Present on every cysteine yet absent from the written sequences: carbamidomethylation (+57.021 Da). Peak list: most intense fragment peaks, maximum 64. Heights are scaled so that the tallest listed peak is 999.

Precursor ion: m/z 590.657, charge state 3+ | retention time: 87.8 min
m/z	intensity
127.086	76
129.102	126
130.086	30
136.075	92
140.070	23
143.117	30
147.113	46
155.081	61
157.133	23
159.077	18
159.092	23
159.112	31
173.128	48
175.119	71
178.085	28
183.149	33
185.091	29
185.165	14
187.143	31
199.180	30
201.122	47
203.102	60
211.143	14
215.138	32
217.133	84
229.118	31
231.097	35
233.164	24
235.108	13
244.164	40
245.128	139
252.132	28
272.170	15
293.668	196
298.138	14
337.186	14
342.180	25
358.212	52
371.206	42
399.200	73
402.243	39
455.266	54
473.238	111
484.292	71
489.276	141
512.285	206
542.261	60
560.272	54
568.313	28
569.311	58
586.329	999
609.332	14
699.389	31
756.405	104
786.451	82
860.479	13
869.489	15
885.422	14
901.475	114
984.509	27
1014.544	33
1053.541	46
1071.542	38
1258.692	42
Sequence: GPPFIPFIDSLPSLNR (99%)
Mods: none
Molecular formula: C84H128N20O22
Theoretical neutral mass: 1768.9512 Da
Share of listed intensity explained: 79%
Bonds covered: 13 of 15
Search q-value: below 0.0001
Fragment annotation:
127.086	76	a2
129.102	126	?
130.086	30	?
136.075	92	?
140.070	23	?
143.117	30	?
147.113	46	?
155.081	61	b2
157.133	23	?
159.077	18	?
159.092	23	?
159.112	31	?
173.128	48	internal SL-CO
175.119	71	y1
178.085	28	?
183.149	33	internal IP-CO
185.091	29	internal PS
185.165	14	?
187.143	31	?
199.180	30	?
201.122	47	internal SL
203.102	60	?
211.143	14	internal IP
215.138	32	?
217.133	84	internal PF-CO
229.118	31	internal ID
231.097	35	?
233.164	24	?
235.108	13	?
244.164	40	?
245.128	139	internal PF
252.132	28	b3
272.170	15	?
293.668	196	y5^2+
298.138	14	?
337.186	14	?
342.180	25	internal PPF
358.212	52	internal PFI
371.206	42	a4
399.200	73	b4
402.243	39	y3
455.266	54	internal PPFI
473.238	111	internal PFID
484.292	71	a5
489.276	141	y4
512.285	206	b5
542.261	60	?
560.272	54	internal PFIDS
568.313	28	y5-H2O
569.311	58	y5-NH3
586.329	999	y5
609.332	14	b6
699.389	31	internal PPFIPF
756.405	104	b7
786.451	82	y7
860.479	13	?
869.489	15	b8
885.422	14	?
901.475	114	y8
984.509	27	b9
1014.544	33	y9
1053.541	46	b10-H2O
1071.542	38	b10
1258.692	42	y11

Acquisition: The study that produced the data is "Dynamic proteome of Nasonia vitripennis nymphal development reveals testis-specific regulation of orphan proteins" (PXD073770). The sample was taken from Nasonia vitripennis. The proteins were cleaved with trypsin. Tandem mass spectra were obtained on Q Exactive HF.